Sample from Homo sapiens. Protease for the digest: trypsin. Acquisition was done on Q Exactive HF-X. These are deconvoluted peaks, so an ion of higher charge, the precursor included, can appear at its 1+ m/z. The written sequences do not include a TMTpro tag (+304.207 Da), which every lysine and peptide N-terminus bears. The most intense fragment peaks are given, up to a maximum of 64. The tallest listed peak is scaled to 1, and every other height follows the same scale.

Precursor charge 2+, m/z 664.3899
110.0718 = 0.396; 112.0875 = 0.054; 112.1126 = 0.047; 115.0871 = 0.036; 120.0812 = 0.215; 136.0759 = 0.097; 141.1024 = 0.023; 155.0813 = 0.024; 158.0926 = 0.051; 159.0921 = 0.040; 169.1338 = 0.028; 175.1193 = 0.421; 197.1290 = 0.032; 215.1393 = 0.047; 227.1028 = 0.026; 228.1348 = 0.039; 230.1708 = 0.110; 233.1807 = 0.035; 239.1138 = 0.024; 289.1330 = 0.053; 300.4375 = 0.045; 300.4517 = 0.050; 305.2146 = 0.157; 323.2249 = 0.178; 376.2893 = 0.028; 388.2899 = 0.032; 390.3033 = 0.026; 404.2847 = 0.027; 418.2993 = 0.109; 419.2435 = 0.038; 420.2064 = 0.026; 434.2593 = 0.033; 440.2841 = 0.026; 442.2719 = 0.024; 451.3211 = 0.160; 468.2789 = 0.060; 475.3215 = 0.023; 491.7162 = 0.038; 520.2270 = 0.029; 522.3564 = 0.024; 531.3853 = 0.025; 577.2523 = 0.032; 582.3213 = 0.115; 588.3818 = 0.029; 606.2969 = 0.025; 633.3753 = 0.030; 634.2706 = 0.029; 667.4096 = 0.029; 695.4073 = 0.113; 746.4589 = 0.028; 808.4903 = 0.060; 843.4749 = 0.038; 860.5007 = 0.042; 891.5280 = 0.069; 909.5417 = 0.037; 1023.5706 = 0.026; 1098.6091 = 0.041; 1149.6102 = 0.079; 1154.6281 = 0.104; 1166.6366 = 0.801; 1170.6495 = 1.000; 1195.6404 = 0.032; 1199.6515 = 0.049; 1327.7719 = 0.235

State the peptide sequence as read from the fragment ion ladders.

For precursor m/z 664.3899 and charge 2+: neutral mass 1326.765 Da.

y ladder (C-terminus first), start = water + proton (19.018):
y1 175.1193: +156.1015 = R
y3 419.2435: +244.1242 = a mass that would fit F + P, or L/I + M
y5 633.3753: +214.1318 = a mass that would fit L/I + T
y6 746.4589: +113.0836 = L/I
y7 860.5007: +114.0418 = N
Whole peptide (MH+) minus the last y ion: 467.27 = Y with the terminal +304.21

Take a proton (1.007) as the start and read the b series from the N-terminus:
b1 468.2789: +467.2716 = Y with the terminal +304.21
b2 582.3213: +114.0424 = N
b3 695.4073: +113.0860 = L/I
b4 808.4903: +113.0830 = L/I
b5 909.5417: +101.0514 = T
The whole peptide (MH+ - H2O) lies 400.22 above the last b ion, matching an unresolved gap

Result: YNLLT[244.1242 Da]R, incomplete where a mass is shown. L = Leu or Ile.

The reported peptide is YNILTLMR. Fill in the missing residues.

The gap of 244.1242 is LM, calculated 244.125.
Its calculated mass is 1326.765 Da, and the precursor gives 1326.765.

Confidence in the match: 0.99
Explained peaks: y1 = 175.1193; y3 = 419.2435; y5 = 633.3753; y6 = 746.4589; y7 = 860.5007; b1 = 468.2789; b2 = 582.3213; b3 = 695.4073; b4 = 808.4903; b5 = 909.5417; y1-17 = 158.0926; y2-17 = 289.1330; y7-17 = 843.4749; b5-18 = 891.5280; a1 = 440.2841; a3 = 667.4096; prec = 1327.7719; Imm-R-17 = 112.0875; Imm-Y = 136.0759; whole tag = 305.2146